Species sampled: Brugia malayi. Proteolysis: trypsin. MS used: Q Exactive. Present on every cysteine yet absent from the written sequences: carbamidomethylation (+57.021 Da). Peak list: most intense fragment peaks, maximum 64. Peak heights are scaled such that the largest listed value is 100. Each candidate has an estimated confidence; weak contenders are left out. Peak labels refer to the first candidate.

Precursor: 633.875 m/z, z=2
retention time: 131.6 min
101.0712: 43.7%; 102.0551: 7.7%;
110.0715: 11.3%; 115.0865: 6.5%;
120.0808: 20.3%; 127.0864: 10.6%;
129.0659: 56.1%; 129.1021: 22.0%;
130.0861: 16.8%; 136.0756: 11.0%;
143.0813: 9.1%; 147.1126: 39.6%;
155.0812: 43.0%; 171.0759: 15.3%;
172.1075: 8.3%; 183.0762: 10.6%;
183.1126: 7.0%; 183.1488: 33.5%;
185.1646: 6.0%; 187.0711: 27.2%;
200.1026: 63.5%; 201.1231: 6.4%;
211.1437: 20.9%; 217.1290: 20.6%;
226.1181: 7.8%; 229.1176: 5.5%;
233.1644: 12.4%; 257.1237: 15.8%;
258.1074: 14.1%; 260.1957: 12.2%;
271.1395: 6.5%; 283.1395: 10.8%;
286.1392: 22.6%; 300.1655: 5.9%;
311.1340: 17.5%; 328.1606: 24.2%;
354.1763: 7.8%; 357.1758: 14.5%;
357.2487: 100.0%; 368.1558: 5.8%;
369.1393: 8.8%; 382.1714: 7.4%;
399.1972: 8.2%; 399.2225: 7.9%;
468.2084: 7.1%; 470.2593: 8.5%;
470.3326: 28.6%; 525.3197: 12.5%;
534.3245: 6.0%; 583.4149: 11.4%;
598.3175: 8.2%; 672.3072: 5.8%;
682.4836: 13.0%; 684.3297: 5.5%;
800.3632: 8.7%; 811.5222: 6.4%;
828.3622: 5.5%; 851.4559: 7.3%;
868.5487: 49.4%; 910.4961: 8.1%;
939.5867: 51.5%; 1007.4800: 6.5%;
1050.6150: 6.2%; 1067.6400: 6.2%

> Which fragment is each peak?
101.0712 (a2), 102.0551 (Imm-E), 129.0659 (b2), 129.1021 (y1-H2O), 130.0861 (y1-NH3), 147.1126 (y1), 172.1075 (a3), 183.1488 (int LP-CO), 187.0711 (int GE), 200.1026 (b3), 201.1231 (int EV-CO), 211.1437 (int LP), 229.1176 (int EV), 257.1237 (int GAQ), 258.1074 (int AGE), 260.1957 (y2), 271.1395 (int AQA), 286.1392 (int GEV), 300.1655 (a4), 311.1340 (b4-NH3), 328.1606 (b4), 357.1758 (int AGEV), 357.2487 (y3), 382.1714 (b5-NH3), 399.1972 (b5), 399.2225 (int GEVI), 470.3326 (y4), 525.3197 (y10-H2O++), 534.3245 (y10++), 583.4149 (y5), 682.4836 (y6), 684.3297 (b8), 811.5222 (y7), 868.5487 (y8), 910.4961 (b10), 939.5867 (y9), 1050.6150 (y10-NH3), 1067.6400 (y10)

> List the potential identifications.
AGAQAGEVILPIK - secure

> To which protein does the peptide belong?
Bm4411 (Bm4411, A0A0K0JEJ8), residues 94 to 106.